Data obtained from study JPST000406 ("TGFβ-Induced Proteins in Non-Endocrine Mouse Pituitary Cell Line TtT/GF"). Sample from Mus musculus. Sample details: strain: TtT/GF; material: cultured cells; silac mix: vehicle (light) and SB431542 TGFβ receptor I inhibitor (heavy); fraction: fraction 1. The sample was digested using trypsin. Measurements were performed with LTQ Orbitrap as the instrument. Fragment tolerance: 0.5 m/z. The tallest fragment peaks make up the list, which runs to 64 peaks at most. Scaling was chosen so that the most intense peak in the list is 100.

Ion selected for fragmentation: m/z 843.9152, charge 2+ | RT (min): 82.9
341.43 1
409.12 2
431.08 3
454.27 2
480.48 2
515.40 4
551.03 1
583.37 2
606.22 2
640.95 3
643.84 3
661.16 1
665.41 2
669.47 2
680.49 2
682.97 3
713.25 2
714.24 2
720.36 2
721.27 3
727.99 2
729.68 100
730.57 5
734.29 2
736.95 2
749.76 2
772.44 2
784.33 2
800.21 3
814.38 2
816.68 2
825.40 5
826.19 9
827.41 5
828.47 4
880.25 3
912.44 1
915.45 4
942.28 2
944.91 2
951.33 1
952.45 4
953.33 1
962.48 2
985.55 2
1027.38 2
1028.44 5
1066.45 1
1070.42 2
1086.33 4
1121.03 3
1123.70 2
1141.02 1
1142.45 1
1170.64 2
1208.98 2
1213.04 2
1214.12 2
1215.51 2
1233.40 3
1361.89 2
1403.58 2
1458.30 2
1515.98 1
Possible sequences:
1. EVPFADLSNMEIGMK(+6), 0.99
Theoretical neutral mass: 1685.8100 Da | Precursor mass error: +3.5 ppm | Matched intensity: 48% | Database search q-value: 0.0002 | Neutral mass: 1685.816 Da | Residues whose order the peaks leave open: E1-V2, P3-D6, S8-N9, I12-K15
Fragment annotation: y4+ = 454.27 | y5+ = 583.37 | y6+ = 714.24 | y13++ = 729.68 | b7+ = 772.44 | y8+ = 915.45 | y9+ = 1028.44 | b11-H2O+ = 1215.51 | b11+ = 1233.40